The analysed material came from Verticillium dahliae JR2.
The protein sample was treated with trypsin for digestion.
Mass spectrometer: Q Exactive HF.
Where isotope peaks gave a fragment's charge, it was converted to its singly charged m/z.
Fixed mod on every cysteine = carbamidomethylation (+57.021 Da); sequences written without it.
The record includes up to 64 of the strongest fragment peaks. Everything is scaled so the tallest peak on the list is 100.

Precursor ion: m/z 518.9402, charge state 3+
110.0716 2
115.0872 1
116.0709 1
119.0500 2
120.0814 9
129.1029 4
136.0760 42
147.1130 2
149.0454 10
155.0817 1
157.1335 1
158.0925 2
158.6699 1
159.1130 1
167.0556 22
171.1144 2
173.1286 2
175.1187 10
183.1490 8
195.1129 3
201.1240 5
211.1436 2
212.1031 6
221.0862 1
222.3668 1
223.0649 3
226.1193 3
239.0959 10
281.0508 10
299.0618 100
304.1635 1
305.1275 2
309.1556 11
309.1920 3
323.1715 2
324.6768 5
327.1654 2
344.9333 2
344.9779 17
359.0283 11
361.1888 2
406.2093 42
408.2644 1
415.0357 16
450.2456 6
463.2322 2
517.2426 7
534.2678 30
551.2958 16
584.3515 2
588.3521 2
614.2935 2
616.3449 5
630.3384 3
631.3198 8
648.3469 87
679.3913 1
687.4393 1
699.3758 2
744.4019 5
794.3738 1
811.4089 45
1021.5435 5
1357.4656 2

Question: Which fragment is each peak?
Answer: 175.1187: y1+, 450.2456: y3+, 551.2958: y4+, 648.3469: y5+, 324.6768: y5++, 811.4089: y6+, 406.2093: y6++, 1021.5435: y8+, 226.1193: b3+, 323.1715: b4+, 534.2678: b6+, 631.3198: b7+, 744.4019: b8+, 158.0925: y1-NH3+, 630.3384: y5-H2O+, 517.2426: b6-NH3+, 614.2935: b7-NH3+, 155.0817: internal GP, 183.1490: internal PL-CO, 195.1129: internal PP, 211.1436: internal PL, 212.1031: internal PN, 309.1556: internal PPN, 327.1654: internal PTQ, 616.3449: internal PPPNPL, 120.0814: immonium F, 136.0760: immonium Y

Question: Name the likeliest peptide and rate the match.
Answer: AGPPPNPLYPTQFR
P(correct): 0.99

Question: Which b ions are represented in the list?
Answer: b3, b4, b6, b7 and b8.

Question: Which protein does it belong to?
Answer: Cytochrome b-c1 complex subunit 10 (BJF96_g8413, A0A2J8BU46), residues 2 to 15.

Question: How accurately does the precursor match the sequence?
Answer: The error is -0.2 ppm relative to the theoretical m/z of 518.9403.

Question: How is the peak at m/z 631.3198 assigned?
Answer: The m/z 631.3198 peak is b7+, meaning the first 7 residues (AGPPPNP), charge 1+.